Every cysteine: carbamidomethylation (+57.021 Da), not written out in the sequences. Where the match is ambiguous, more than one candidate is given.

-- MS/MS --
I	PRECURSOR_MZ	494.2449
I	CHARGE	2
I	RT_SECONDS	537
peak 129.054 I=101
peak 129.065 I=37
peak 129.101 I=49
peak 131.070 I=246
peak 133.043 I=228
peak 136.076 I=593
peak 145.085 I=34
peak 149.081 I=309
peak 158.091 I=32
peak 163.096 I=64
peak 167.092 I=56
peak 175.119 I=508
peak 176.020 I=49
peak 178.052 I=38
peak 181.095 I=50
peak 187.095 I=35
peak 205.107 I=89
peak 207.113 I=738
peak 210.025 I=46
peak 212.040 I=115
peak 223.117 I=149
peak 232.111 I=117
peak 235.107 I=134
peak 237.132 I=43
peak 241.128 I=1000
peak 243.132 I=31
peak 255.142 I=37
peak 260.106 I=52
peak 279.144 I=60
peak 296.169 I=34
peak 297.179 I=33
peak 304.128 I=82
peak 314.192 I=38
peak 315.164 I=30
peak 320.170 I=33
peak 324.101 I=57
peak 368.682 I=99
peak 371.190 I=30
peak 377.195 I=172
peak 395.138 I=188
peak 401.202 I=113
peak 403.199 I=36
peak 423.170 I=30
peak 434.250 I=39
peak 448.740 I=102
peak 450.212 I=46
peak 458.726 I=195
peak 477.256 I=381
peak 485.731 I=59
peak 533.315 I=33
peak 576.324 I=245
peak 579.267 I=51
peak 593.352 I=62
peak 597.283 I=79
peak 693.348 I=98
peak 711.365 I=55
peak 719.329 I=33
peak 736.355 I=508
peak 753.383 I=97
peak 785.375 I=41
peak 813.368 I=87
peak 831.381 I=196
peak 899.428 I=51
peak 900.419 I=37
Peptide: AYCVYRR - 0.80
Neutral mass: 986.475 Da
Fragment assignments:
133.043 → immonium C(cam)
136.076 → immonium Y
158.091 → y1-NH3
175.119 → y1
207.113 → a2
232.111 → internal CV-CO
235.107 → b2
260.106 → internal CV
297.179 → y4++
314.192 → y2-NH3
320.170 → internal YR
324.101 → internal YC
368.682 → y5-NH3++
377.195 → y5++
395.138 → b3
423.170 → internal YCV
450.212 → y6-NH3++
458.726 → y6++
477.256 → y3-NH3
485.731 → precursor-NH3++
576.324 → y4-NH3
579.267 → internal CVYR
593.352 → y4
736.355 → y5-NH3
753.383 → y5
785.375 → a6
813.368 → b6

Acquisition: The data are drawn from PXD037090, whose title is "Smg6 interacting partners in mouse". Taxonomy: Mus musculus. Adult mouse testis lysate in nondenaturing buffer; IP with anti-SMG6, anti-SMG7 or rabbit IgG on Dynabeads Protein G; washed; nanoLC (C18, 30 min gradient) Orbitrap MS with HCD data-dependent acquisition. The sample: material: testis lysate; treatment: immunoprecipitation with anti-SMG7. The digestion used trypsin. How were the spectra acquired? On LTQ Orbitrap Elite, using HCD.